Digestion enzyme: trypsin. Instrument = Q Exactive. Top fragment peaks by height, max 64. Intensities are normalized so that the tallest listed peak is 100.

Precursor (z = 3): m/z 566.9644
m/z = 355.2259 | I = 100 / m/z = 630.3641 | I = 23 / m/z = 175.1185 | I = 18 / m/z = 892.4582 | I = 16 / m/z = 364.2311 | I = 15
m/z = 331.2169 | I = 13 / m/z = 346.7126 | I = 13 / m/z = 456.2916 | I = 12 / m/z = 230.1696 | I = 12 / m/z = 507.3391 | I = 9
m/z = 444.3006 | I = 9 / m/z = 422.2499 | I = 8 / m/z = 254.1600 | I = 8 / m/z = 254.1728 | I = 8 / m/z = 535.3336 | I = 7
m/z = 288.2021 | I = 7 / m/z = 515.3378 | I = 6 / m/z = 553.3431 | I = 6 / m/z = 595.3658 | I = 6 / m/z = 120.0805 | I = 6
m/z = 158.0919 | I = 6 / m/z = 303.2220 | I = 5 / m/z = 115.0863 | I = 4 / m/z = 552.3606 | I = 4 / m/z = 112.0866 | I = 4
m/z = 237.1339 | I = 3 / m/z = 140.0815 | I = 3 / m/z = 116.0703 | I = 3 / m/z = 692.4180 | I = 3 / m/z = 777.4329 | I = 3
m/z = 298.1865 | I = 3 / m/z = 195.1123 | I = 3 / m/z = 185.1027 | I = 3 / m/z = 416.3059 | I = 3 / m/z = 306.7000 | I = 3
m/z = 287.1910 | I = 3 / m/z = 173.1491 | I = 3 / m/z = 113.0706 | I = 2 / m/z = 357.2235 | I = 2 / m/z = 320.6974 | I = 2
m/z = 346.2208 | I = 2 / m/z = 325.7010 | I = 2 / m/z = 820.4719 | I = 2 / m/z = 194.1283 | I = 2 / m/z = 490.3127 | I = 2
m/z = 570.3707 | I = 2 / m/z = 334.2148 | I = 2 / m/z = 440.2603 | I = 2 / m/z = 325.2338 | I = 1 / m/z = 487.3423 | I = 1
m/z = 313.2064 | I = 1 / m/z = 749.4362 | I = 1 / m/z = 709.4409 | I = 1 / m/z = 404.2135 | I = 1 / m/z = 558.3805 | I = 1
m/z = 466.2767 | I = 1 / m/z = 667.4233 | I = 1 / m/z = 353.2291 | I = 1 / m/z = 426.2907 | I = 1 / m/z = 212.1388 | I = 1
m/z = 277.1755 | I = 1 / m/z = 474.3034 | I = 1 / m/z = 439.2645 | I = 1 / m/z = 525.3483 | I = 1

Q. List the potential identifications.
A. (tmt)-TLADFDPRVS(ph)IR
Confidence: 99%

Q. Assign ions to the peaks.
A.
- 175.12: y1
- 288.20: y2
- 404.21: y6++
- 331.22: b1
- 444.30: b2
- 515.34: b3
- 630.36: b4
- 777.43: b5
- 892.46: b6
- 158.09: y1-NH3
- 357.22: y3-H3PO4
- 456.29: y4-H3PO4
- 306.70: y5-H3PO4++
- 709.44: y6-H3PO4
- 355.23: y6-H3PO4++
- 426.29: b2-H2O
- 303.22: a1
- 416.31: a2
- 487.34: a3
- 749.44: a5
- 254.16: int(PR)
- 353.23: int(PRV)
- 112.09: imm(R-NH3)
- 120.08: imm(F)
- 230.17: whole tag

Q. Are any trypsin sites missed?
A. Count: 1. Location: after R8.

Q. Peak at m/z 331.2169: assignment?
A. The identity of the m/z 331.2169 peak is b1: the first residue (T), charge 1+.